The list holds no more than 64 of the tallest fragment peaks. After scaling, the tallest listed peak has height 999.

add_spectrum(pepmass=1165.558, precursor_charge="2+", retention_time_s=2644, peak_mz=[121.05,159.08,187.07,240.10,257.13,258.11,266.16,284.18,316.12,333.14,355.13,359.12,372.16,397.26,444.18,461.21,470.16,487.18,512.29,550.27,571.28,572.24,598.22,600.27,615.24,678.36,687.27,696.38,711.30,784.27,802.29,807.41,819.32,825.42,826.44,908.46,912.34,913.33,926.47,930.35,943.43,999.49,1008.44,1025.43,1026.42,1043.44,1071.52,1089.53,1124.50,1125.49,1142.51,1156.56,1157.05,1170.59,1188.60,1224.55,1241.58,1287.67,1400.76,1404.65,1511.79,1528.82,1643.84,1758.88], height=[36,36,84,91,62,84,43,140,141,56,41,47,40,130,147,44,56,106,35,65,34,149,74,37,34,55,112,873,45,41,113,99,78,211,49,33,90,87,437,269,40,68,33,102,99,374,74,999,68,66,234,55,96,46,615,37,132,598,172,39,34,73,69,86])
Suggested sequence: DAEQQDDQIVVYTEPSDLHK - 99%
Modified residues: none | Explained intensity: 91% | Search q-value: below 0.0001 | Protein match: Probable transcriptional regulatory protein KII88_04035 (KII88_04035, A0AB35FZ36) | Residues: 161-180 | Species: Leuconostoc gelidum
Fragment ions: y2 (284.18), y3 (397.26), y4 (512.29), y6 (696.38), y7 (825.42), y8 (926.47), y9 (1089.53), y10 (1188.60), y11 (1287.67), y12 (1400.76), y13 (1528.82), y14 (1643.84), y15 (1758.88), b2 (187.07), b3 (316.12), b4 (444.18), b5 (572.24), b6 (687.27), b7 (802.29), b8 (930.35), b9 (1043.44), b10 (1142.51), b11 (1241.58), b12 (1404.65), y2-H2O (266.16), y6-H2O (678.36), y7-H2O (807.41), y8-H2O (908.46), y9-H2O (1071.52), y10-H2O (1170.59), y13-NH3 (1511.79), y17-NH3²⁺ (999.49), b8-H2O (912.34), b8-NH3 (913.33), b9-H2O (1025.43), b9-NH3 (1026.42), b10-H2O (1124.50), b10-NH3 (1125.49), b11-NH3 (1224.55), a2 (159.08), p-NH3²⁺ (1157.05), internal EQ-H2O (240.10), internal QQ (257.13), internal EQ (258.11), internal QDD (359.12), internal QQD (372.16), internal QQDD (487.18), internal PSDLH (550.27)

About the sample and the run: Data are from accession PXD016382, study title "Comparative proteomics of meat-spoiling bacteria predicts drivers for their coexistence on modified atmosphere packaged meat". The sample: material: bacterial cells; medium: meat simulation medium; time: exponential growth phase. Protein digestion was performed with trypsin. The measurements used Q Exactive HF-X as the mass spectrometer and HCD for fragmentation.